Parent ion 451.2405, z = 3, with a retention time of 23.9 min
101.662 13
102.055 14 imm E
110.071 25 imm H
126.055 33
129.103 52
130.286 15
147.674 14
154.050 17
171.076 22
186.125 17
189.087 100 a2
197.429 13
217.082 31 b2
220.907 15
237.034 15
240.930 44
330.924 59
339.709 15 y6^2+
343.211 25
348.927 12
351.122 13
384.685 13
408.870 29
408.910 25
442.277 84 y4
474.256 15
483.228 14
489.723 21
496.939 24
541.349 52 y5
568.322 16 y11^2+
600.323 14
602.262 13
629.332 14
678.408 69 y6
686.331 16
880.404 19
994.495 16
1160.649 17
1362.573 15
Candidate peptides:
1) SETGNGKHVPRAV	probable
Molecular formula: C56H94N20O19
Backbone bonds with an ion: 4 of 12
Neutral mass: 1350.700 Da
Order not fixed by the main ion series: S1-E2, T3-K7, P10-V13

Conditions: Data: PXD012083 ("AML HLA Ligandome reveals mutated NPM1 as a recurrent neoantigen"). Species of origin: Homo sapiens. Recorded for this sample: material: peripheral blood mononuclear cells; clinical group: acute myeloid leukemia; extract: HLA-bound peptides (immunoprecipitation). Proteolytic digestion was not part of the sample preparation. Fragmentation | HCD.